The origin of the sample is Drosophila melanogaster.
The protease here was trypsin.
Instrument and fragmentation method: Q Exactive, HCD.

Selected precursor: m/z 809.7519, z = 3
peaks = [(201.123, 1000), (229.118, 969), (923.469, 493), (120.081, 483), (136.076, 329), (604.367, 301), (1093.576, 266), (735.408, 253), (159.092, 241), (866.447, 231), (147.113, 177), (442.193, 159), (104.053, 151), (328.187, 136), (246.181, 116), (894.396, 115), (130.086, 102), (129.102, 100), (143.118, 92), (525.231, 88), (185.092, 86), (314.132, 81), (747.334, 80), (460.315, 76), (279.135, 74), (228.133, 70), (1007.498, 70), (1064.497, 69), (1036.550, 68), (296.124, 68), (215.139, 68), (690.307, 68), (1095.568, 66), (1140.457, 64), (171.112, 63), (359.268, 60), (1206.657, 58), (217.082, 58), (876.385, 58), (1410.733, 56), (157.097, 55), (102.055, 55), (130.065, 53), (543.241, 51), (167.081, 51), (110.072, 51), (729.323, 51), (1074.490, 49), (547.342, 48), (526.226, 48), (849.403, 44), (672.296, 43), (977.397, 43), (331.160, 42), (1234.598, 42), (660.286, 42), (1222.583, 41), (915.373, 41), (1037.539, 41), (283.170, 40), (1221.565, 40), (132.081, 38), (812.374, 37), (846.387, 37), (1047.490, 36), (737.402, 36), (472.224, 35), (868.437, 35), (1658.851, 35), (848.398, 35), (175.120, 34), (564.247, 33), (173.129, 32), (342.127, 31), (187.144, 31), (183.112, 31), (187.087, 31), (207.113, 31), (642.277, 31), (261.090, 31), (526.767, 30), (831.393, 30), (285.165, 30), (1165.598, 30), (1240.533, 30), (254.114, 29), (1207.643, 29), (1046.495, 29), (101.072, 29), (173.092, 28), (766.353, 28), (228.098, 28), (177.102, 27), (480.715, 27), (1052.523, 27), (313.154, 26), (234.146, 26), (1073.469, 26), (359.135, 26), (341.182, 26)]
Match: DIVPSEQTFGFLGLGMMGSTIVK (prob. 0.99)
Formula: C109H175N25O33S2
Mass error: +4.7 ppm
Backbone bonds with an ion: 16 of 22
From protein: Cytokine-like nuclear factor N-PAC (Ndf, Q8T079)
Residues: 310-332
Precursor neutral mass: 2426.234 Da
Residues whose order the peaks leave open: D1-I2, P4-Q7, T8-F9, G10-F11
Peak labels: 101.072 is Q immonium; 102.055 is E immonium; 104.053 is M immonium; 120.081 is F immonium; 129.102 is y1-18; 130.086 is y1-17; 143.118 is internal LG-28; 147.113 is y1; 157.097 is internal PS-28; 167.081 is internal PS-18; 171.112 is internal LG; 185.092 is internal PS; 187.144 is internal TI-28; 201.123 is a2; 215.139 is internal TI; 217.082 is internal SE; 228.133 is internal GLG; 229.118 is b2; 246.181 is y2; 296.124 is internal PSE-18; 314.132 is internal PSE; 328.187 is b3; 359.268 is y3; 442.193 is internal PSEQ; 460.315 is y4; 543.241 is internal PSEQT; 547.342 is y5; 604.367 is y6; 690.307 is internal PSEQTF; 735.408 is y7; 866.447 is y8; 923.469 is y9; 1036.550 is y10; 1093.576 is y11; 1206.657 is y12; 1221.565 is b11; 1410.733 is y14; 1658.851 is y16